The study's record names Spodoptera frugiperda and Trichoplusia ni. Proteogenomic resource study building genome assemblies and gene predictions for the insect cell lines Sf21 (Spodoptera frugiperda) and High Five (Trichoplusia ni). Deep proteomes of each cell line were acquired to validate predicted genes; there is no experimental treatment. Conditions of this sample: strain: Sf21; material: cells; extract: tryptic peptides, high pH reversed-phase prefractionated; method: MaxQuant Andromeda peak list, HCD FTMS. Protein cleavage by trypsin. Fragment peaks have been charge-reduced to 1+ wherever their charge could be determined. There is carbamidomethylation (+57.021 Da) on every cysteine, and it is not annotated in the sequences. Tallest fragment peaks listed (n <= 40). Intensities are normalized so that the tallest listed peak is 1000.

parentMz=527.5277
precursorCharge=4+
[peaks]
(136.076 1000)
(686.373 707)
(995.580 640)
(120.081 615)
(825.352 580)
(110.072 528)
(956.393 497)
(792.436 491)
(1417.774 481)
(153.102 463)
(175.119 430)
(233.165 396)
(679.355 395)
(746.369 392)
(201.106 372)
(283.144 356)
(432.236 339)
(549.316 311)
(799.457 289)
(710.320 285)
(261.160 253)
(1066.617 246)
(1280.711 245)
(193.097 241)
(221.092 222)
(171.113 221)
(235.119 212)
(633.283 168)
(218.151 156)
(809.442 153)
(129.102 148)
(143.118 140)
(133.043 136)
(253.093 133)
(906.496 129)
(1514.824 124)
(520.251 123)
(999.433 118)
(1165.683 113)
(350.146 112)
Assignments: y1 +R = 175.119, y4 +QFV = 549.316, y5 +H = 686.373, y6 +L = 799.457, y8 +PV = 995.580, y9 +A = 1066.617, y10 +V = 1165.683, y11 +D = 1280.711, y12 +H = 1417.774, y13 +P = 1514.824, b2 +LG = 171.113, b2-H2O = 153.102, a2 = 143.118, internal-GY-CO = 193.097, internal-GY = 221.092, internal-PH = 235.119, internal-HD = 253.093, internal-PHD = 350.146, internal-PHDVA = 520.251, Imm-H = 110.072, Imm-F = 120.081, Imm-C(cam) = 133.043, Imm-Y = 136.076
Proposed sequence: LGYVCPHDVAPVLHQFVR (confidence 0.99)
Modifications: only the fixed ones; Chemical formula: C97H147N27O24S; Precursor mass error: -0.8 ppm; Intensity explained: 60%